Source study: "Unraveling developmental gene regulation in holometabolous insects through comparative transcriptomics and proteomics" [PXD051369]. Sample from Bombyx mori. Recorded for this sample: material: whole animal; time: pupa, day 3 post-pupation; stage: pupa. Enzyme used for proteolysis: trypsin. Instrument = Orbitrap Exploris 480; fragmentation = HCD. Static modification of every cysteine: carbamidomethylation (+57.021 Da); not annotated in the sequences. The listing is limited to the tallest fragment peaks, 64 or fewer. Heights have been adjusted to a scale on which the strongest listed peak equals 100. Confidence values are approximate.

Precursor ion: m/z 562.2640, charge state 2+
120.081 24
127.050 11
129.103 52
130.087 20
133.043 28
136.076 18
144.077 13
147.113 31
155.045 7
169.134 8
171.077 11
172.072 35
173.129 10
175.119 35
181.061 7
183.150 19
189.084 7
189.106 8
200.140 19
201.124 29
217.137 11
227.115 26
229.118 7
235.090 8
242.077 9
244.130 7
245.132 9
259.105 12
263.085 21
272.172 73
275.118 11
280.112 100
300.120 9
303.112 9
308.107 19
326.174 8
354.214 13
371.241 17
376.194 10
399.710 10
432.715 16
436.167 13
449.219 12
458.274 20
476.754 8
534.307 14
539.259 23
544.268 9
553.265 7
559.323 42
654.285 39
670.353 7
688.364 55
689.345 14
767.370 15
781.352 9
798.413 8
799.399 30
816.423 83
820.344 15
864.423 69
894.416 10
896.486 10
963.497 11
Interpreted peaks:
m/z 120.081: Imm-F
m/z 133.043: a1
m/z 175.119: y1
m/z 280.112: a2
m/z 308.107: b2
m/z 354.214: y3-NH3
m/z 371.241: y3
m/z 399.710: y7-H2O++
m/z 436.167: b3
m/z 458.274: y4
m/z 553.265: parent-H2O++
m/z 559.323: y5
m/z 670.353: y6-H2O
m/z 688.364: y6
m/z 798.413: y7-H2O
m/z 799.399: y7-NH3
m/z 816.423: y7
m/z 963.497: y8
Peptide matches:
- CFQETSPVR (high, 99%)
Modified residues: only the fixed ones
Molecular formula: C47H74N14O16S
Calculated mass: 1122.5128 Da
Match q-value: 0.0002
Residues whose order the peaks leave open: P7-V8
Another precursor seems to contribute: NGSPIDYSGGR, 2+, precursor 561.76. Ions: b2 172.072, b3 259.105, y4 376.194, y5 539.259, y6 654.285, y7 767.370, y8 864.423